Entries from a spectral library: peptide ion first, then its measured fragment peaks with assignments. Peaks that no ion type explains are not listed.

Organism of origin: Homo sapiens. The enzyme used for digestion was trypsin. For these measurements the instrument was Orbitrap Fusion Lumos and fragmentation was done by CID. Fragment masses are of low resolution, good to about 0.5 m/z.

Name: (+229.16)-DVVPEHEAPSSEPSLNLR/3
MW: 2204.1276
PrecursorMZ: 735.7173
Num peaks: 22
453.78 31 b6++
518.33 79 b7++
543.32 19 b3
550.34 7 y10++
553.84 100 b8++
699.45 25 y6
700.50 4 y6 iso1
718.69 8 y13++
744.95 6 b12-H2O++
754.02 12 b12++
769.43 20 b5
906.46 4 b6
915.50 6 y8
959.57 5 b16++
1002.49 6 y9
1035.51 5 b7
1099.56 76 y10
1100.54 15 y10 iso1
1106.58 8 b8
1170.57 24 y11
1171.57 5 y11 iso1
1299.64 5 y12
Probability: 0.99

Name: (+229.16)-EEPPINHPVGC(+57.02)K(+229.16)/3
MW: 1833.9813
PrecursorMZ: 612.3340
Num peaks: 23
376.27 6 y1
395.31 40 y5++
463.81 7 y6++
488.27 24 b2
520.88 5 y7++
523.86 45 b7++
536.30 7 y2
572.32 6 b8++
585.30 7 b3
593.34 46 y3
594.33 5 y3 iso1
606.67 15 prec-H2O+++
650.40 4 b10++
674.43 28 y10++ or y4-H2O
692.40 18 y4
789.48 100 y5
790.45 14 y5 iso1
795.42 16 b5
909.45 58 b6
910.43 9 b6 iso1
1029.49 9 b7-NH3
1046.50 22 b7
1047.53 4 b7 iso1
Probability: 0.99

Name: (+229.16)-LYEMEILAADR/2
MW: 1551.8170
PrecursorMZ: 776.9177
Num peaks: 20
315.22 17 a1
343.23 31 b1
432.20 11 y4
506.27 19 b2
545.27 15 y5
635.33 49 b3
658.36 48 y6
767.93 22 prec-H2O++
787.41 12 y7
895.41 79 b5
918.43 50 y8
1008.47 58 b6
1047.52 36 y9
1121.54 46 b7
1192.55 40 b8
1210.52 100 y10
1211.44 10 y10 iso1
1263.67 15 b9
1378.65 95 b10
1379.50 8 b10 iso1
Probability: 0.99

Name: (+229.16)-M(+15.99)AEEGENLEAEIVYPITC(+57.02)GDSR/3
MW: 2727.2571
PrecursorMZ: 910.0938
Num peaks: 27
262.14 3 y2
534.94 5 y9++
560.45 10 b8++
594.28 4 y5
625.06 21 b9++
660.62 22 b10++
695.26 7 y6
716.02 4 b11-H2O++
725.08 71 b11++
772.56 3 b12-H2O++
781.70 100 b12++
830.83 27 b13++
887.38 4 y8-H2O
888.42 6 y8-NH3
889.35 3 y8-NH3 iso1
892.42 5 b6
905.42 4 y8
1006.37 3 b7
1068.47 50 y9
1069.43 39 y9 iso1
1119.50 6 b8
1167.50 14 y10
1248.47 7 b9
1249.50 5 b9 iso1
1280.55 3 y11
1448.55 3 b11
1660.66 3 b13
Probability: 0.99